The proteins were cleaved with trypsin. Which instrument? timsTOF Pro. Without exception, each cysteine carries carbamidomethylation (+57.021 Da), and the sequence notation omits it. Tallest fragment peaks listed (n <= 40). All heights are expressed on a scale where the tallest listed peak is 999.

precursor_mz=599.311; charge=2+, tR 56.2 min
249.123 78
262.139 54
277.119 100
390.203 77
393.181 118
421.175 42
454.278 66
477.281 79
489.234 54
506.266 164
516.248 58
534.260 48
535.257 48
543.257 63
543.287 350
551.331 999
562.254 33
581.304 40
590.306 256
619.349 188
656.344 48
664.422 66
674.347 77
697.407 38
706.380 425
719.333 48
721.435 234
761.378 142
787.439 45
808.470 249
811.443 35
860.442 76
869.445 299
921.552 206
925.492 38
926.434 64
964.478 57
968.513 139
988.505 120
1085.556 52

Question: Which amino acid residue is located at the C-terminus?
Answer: Residue: lysine (K).

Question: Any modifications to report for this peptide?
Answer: No, nothing to report.

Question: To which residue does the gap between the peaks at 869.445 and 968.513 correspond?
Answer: Observed difference: 99.068. Matching residue: valine (V). Residue mass: 99.068.

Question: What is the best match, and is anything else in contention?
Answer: QTVYSILMDK
P(correct): 99%
Runners-up: none in contention

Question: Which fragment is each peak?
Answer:
- y2, 262.139
- y3, 393.181
- y4-NH3, 489.234
- y4, 506.266
- b5-NH3, 562.254
- parent-H2O++, 590.306
- y5, 619.349
- b6-H2O, 674.347
- y6, 706.380
- b7-H2O, 787.439
- y7, 869.445
- y8, 968.513

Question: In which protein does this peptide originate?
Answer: NAD(P)(+)--arginine ADP-ribosyltransferase (EDS130_LOCUS31919, A0A815FJ12, Adineta ricciae), residues 301 to 310 (other genes whose proteins hold it: 7).